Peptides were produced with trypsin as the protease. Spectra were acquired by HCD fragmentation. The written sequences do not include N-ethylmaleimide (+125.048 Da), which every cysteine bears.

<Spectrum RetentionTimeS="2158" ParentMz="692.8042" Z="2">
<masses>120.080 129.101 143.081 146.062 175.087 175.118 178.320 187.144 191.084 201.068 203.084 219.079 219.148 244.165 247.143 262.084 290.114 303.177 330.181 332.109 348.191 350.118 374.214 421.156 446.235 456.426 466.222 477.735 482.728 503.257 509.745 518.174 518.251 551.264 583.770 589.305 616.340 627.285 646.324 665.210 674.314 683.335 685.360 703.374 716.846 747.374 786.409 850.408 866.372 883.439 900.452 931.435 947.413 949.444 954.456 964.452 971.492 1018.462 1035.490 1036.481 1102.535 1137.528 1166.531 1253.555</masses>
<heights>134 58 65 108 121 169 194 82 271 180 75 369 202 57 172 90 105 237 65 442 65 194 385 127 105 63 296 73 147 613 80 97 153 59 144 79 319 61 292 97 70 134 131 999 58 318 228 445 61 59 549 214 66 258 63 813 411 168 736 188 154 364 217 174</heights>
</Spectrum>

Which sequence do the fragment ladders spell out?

Precursor m/z 692.8042 at 2+ works out to 1383.594 Da neutral mass.

y series (read from the C-terminus; start 19.018, water plus a proton):
y1 175.118: +156.100 = R
y? 303.177: +128.059 = a gap consistent with Q, or A + G
y? 374.214: +71.037 = A
y? 503.257: +129.043 = E
y? 616.340: +113.083 = L/I
y? 703.374: +87.034 = S
y? 850.408: +147.034 = M(+15.99)
y? 964.452: +114.044 = N
y? 1035.490: +71.038 = A
y? 1166.531: +131.041 = M
y? 1253.555: +87.024 = S
From the last y ion to the whole peptide (MH+): 131.05 = M

Beginning at a proton (1.007), read the b ions from the N-terminus:
b2 219.079: +218.072 = a gap consistent with A + M(+15.99), or M + S
b3 350.118: +131.039 = M
b4 421.156: +71.038 = A

What the steps support is MSMANM[+15.9949]SLEA{128.059}R; they leave the rest open. I and L are not distinguished.

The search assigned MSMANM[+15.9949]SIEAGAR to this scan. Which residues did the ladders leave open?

128.059 Da is GA, whose residues add up to 128.059.
Total: 1383.594 Da calculated, 1383.594 Da from the precursor.

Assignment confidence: 99%
Explained peaks:
y1 175.118
y3 303.177
y4 374.214
y5 503.257
y6 616.340
y7 703.374
y8 850.408
y9 964.452
y9²⁺ 482.728
y10 1035.490
y10²⁺ 518.251
y11 1166.531
y11²⁺ 583.770
y12 1253.555
y12²⁺ 627.285
b2 219.079
b3 350.118
b4 421.156
y7-H2O 685.360
y8-CH4SO 786.409
y9-CH4SO 900.452
y10-CH4SO 971.492
y10-NH3 1018.462
y11-CH4SO 1102.535
b2-H2O 201.068
b3-H2O 332.109
b5-NH3 518.174
b6-NH3 665.210
a2 191.084
int MA 203.084
int NM[+15.9949] 262.084
int SMA 290.114